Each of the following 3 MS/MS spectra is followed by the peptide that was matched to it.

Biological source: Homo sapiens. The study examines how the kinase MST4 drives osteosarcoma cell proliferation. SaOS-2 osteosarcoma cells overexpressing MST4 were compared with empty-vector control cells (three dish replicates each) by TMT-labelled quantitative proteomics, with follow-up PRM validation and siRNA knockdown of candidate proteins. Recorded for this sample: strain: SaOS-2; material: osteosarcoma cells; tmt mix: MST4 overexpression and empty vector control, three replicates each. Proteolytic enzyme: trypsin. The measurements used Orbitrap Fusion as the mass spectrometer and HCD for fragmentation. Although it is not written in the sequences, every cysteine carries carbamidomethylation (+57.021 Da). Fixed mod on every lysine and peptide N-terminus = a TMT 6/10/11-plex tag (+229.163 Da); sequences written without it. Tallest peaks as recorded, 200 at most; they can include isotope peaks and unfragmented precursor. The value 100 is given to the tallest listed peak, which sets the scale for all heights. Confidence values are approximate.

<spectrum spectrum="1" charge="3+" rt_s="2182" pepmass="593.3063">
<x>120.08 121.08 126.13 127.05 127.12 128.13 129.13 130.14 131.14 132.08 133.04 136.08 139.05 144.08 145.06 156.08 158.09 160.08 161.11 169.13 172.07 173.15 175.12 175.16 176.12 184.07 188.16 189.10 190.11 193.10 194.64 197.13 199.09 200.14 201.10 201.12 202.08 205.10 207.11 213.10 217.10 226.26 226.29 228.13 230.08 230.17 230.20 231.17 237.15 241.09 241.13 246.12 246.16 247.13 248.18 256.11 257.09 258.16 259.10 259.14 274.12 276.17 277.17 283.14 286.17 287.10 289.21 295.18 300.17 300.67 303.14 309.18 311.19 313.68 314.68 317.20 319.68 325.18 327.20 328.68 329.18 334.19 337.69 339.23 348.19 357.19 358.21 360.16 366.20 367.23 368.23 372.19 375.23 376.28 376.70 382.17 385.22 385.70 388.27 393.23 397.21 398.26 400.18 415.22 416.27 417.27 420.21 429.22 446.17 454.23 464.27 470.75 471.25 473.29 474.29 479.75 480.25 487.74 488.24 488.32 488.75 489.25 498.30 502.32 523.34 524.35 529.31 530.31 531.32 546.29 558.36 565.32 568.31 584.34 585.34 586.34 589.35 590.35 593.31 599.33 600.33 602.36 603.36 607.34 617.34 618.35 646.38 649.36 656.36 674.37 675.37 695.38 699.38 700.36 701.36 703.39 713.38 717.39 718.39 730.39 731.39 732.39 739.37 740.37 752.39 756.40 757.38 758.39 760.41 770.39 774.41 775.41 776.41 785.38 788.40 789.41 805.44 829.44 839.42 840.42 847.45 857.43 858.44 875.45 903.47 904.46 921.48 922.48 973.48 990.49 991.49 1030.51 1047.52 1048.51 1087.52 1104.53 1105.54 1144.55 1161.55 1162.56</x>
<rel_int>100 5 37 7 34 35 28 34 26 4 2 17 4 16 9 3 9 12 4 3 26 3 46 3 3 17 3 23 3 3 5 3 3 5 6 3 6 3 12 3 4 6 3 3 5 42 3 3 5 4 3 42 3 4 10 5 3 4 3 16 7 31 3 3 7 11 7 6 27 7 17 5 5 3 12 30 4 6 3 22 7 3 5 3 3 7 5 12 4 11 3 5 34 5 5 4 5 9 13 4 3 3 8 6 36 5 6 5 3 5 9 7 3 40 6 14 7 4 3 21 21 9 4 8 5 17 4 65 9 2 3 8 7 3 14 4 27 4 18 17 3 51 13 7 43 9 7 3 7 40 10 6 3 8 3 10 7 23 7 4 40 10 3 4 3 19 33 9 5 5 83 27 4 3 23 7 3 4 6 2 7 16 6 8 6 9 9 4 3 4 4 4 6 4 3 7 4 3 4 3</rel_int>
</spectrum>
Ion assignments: {"175.12": "y1", "276.17": "y2", "375.23": "y3", "488.32": "y4", "602.36": "y5", "717.39": "y6", "774.41": "y7", "921.48": "y8", "990.49": "y9", "1047.52": "y10", "1104.53": "y11", "1161.55": "y12", "317.20": "b1", "416.27": "b2", "473.29": "b3", "530.31": "b4", "617.34": "b5", "674.37": "b6", "731.39": "b7", "788.40": "b8", "857.43": "b9", "158.09": "y1-17", "258.16": "y2-18", "259.14": "y2-17", "358.21": "y3-17", "585.34": "y5-17", "699.38": "y6-18", "700.36": "y6-17", "756.40": "y7-18", "757.38": "y7-17", "903.47": "y8-18", "904.46": "y8-17", "973.48": "y9-17", "1087.52": "y11-17", "398.26": "b2-18", "599.33": "b5-18", "656.36": "b6-18", "713.38": "b7-18", "770.39": "b8-18", "839.42": "b9-18", "289.21": "a1", "388.27": "a2", "502.32": "a4", "589.35": "a5", "703.39": "a7", "760.41": "a8", "829.44": "a9", "127.05": "int. GS[Dehydrated]", "145.06": "int. GS", "184.07": "int. GGS[Dehydrated]", "189.10": "int. S[Dehydrated]F-28", "199.09": "int. S[Dehydrated]F-18", "200.14": "int. NL-28", "201.12": "int. VT", "202.08": "int. GGS", "205.10": "int. FG", "217.10": "int. S[Dehydrated]F", "228.13": "int. NL", "230.08": "int. DN", "241.09": "int. GGGS[Dehydrated]", "256.11": "int. GS[Dehydrated]F-18", "259.10": "int. GGSG", "274.12": "int. GS[Dehydrated]F", "287.10": "int. GDN", "327.20": "int. NLV", "400.18": "int. GDNL", "120.08": "immonium F", "230.17": "whole tag", "126.13": "reporter", "127.12": "reporter", "128.13": "reporter", "129.13": "reporter", "130.14": "reporter", "131.14": "reporter", "121.08": "immonium F+i", "176.12": "y1+i", "190.11": "int. S[Dehydrated]F-28+i", "231.17": "whole tag+i", "277.17": "y2+i", "417.27": "b2+i", "474.29": "b3+i", "531.32": "b4+i", "586.34": "y5-17+i", "590.35": "a5+i", "603.36": "y5+i", "618.35": "b5+i", "675.37": "b6+i", "701.36": "y6-17+i", "718.39": "y6+i", "732.39": "b7+i", "758.39": "y7-17+i", "775.41": "y7+i", "776.41": "y7+2i", "789.41": "b8+i", "840.42": "b9-18+i", "858.44": "b9+i", "922.48": "y8+i", "991.49": "y9+i", "1105.54": "y11+i", "1162.56": "y12+i"}
Assignment: SVGGSGGGS[Dehydrated]FGDNLVTR, high
Molecular formula: C72[13C]4H121N22[15N]O26 | Monoisotopic mass: 1776.8958 Da | Precursor mass error: +0.7 ppm | Backbone bonds with an ion: 16 of 16

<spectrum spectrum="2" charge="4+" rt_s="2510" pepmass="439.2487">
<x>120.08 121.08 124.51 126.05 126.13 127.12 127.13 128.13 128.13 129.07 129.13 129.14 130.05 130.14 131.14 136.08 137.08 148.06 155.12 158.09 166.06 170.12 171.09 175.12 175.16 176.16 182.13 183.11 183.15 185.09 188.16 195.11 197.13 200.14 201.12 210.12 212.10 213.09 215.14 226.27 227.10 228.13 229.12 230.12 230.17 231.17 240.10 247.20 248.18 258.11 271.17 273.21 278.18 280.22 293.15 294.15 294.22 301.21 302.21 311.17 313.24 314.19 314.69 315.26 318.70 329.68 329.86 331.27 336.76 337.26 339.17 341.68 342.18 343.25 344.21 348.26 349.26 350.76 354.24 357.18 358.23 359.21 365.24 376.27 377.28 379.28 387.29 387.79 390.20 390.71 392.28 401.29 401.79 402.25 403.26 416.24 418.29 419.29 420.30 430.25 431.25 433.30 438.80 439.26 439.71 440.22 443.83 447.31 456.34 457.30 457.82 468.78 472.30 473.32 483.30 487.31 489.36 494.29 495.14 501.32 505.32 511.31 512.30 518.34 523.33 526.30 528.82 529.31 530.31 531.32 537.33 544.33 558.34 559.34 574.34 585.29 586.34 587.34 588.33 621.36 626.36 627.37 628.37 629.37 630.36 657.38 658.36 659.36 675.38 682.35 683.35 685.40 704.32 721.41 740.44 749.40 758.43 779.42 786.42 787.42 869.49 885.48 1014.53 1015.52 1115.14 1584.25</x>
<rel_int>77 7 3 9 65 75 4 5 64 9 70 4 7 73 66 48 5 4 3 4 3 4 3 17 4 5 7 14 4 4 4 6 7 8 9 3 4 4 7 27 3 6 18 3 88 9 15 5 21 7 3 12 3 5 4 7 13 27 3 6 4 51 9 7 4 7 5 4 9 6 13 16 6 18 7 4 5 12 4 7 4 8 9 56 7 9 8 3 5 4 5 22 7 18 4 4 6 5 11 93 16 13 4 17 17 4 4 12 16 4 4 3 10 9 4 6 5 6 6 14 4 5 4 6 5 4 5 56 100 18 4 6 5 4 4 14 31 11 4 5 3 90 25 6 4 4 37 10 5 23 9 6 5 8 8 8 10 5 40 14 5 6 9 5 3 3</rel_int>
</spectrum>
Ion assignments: {"376.27": "y1", "433.30": "y2", "530.31": "y3", "627.37": "y4", "314.19": "y4^2", "869.49": "y6", "301.21": "b1", "430.25": "b2", "529.31": "b3", "658.36": "b4", "786.42": "b5", "885.48": "b6", "1014.53": "b7", "512.30": "y3-18", "511.31": "b3-18", "273.21": "a1", "402.25": "a2", "501.32": "a3", "630.36": "a4", "758.43": "a5", "200.14": "int. QV-28", "201.12": "int. EV-28", "228.13": "int. QV", "229.12": "int. EV", "240.10": "int. EQ-18", "258.11": "int. EQ", "339.17": "int. VEQ-18", "357.18": "int. VEQ", "230.17": "whole tag", "126.13": "reporter", "127.12": "reporter", "127.13": "reporter", "128.13": "reporter", "128.13": "reporter", "129.13": "reporter", "129.14": "reporter", "130.14": "reporter", "131.14": "reporter", "231.17": "whole tag+i", "314.69": "y4^2+i", "377.28": "y1+i", "403.26": "a2+i", "431.25": "b2+i", "531.32": "y3+i", "628.37": "y4+i", "629.37": "y4+2i", "659.36": "b4+i", "787.42": "b5+i"}
Assignment: AEVEQVELPD[Dehydrated]GK, high
Molecular formula: C72[13C]8H130N16[15N]2O25 | Monoisotopic mass: 1752.9664 Da | Precursor mass error: -0.4 ppm | Backbone bonds with an ion: 11 of 11

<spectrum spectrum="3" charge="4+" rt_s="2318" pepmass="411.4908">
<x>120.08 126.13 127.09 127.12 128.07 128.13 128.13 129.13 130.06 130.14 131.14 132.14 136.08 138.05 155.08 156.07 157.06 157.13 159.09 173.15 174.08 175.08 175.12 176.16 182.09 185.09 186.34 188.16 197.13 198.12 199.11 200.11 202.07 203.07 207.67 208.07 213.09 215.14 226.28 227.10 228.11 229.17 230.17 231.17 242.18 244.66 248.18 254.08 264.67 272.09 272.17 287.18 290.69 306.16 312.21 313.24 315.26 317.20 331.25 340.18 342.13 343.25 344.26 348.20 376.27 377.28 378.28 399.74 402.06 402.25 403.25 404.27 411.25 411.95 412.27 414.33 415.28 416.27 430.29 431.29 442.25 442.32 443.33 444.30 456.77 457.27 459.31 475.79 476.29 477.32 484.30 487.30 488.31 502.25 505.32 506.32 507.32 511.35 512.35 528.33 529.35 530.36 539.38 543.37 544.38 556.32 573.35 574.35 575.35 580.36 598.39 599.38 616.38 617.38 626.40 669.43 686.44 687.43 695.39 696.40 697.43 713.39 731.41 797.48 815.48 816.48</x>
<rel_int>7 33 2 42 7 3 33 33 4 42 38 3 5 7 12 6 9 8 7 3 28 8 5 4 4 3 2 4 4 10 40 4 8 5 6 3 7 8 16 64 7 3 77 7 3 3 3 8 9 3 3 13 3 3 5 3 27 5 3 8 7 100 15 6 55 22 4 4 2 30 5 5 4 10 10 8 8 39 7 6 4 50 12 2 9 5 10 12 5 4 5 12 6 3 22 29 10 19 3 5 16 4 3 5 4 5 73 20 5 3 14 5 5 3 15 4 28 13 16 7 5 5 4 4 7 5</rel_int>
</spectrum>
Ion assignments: {"376.27": "y1", "459.31": "y2", "573.35": "y3", "287.18": "y3^2", "686.44": "y4", "815.48": "y5", "456.77": "y6^2", "343.25": "b1", "442.32": "b2", "529.35": "b3", "616.38": "b4", "731.41": "b5", "556.32": "y3-17", "797.48": "y5-18", "511.35": "b3-18", "713.39": "b5-18", "315.26": "a1", "414.33": "a2", "340.18": "int. PEI", "342.13": "int. DPE", "230.17": "whole tag", "126.13": "reporter", "127.12": "reporter", "128.13": "reporter", "128.13": "reporter", "129.13": "reporter", "130.14": "reporter", "131.14": "reporter", "132.14": "reporter+i", "231.17": "whole tag+i", "344.26": "b1+i", "377.28": "y1+i", "378.28": "y1+2i", "443.33": "b2+i", "457.27": "y6^2+i", "512.35": "b3-18+i", "530.36": "b3+i", "617.38": "b4+i", "816.48": "y5+i"}
Assignment: LVSSDPEINT[Dehydrated]K, high
Molecular formula: C67[13C]8H125N15[15N]2O23 | Monoisotopic mass: 1641.9343 Da | Precursor mass error: -0.1 ppm | Backbone bonds with an ion: 10 of 10